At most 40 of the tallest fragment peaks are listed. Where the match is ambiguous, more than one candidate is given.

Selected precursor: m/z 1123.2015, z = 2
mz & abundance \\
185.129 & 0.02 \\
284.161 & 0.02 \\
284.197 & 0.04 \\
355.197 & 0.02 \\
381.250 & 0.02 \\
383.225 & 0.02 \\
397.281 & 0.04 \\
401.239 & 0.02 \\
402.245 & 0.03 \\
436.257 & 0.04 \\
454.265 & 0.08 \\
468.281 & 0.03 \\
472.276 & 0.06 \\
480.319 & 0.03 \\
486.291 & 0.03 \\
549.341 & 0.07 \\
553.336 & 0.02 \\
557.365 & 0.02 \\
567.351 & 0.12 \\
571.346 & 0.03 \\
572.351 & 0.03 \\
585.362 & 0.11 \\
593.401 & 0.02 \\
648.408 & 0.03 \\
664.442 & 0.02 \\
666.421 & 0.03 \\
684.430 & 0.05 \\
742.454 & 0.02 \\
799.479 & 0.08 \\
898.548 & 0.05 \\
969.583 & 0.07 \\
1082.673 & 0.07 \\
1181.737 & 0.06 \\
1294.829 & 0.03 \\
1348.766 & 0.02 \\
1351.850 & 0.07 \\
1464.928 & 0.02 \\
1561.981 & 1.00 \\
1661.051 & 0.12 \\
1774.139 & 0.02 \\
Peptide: ALVSTLVPLGLVLAVGAVAVGVAR
Chance of being right: 99%
PTMs: none | Precursor mass error: -2.2 ppm | Cleavages seen: 16 of 23 | Source protein: Polymeric immunoglobulin receptor (PIGR, P01833) | Protein positions: 639-662 | Taxon: Homo sapiens | Measured neutral mass: 2244.388 Da
Assignments:
- y4, 402.245
- y6, 572.351
- y8, 742.454
- y9, 799.479
- y10, 898.548
- y11, 969.583
- y12, 1082.673
- y13, 1181.737
- y14, 1294.829
- y15, 1351.850
- y16, 1464.928
- y17, 1561.981
- y18, 1661.051
- y19, 1774.139
- b2, 185.129
- b3, 284.197
- b5, 472.276
- b6, 585.362
- b7, 684.430
- b5-H2O, 454.265
- b6-H2O, 567.351
- b7-H2O, 666.421
- a6, 557.365
- int PLGL, 381.250
- int LVLA, 397.281
- int LVST, 401.239
- int PLGLV, 480.319
- int PLGLVL, 593.401

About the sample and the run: The sample material stems from Homo sapiens. Conditions of this sample: material: lung tissue; clinical group: lung adenocarcinoma tumor; method: nanoLC-MS/MS, Q Exactive Plus, data-dependent, label-free. The peptides result from digestion with trypsin. Frag. method: HCD.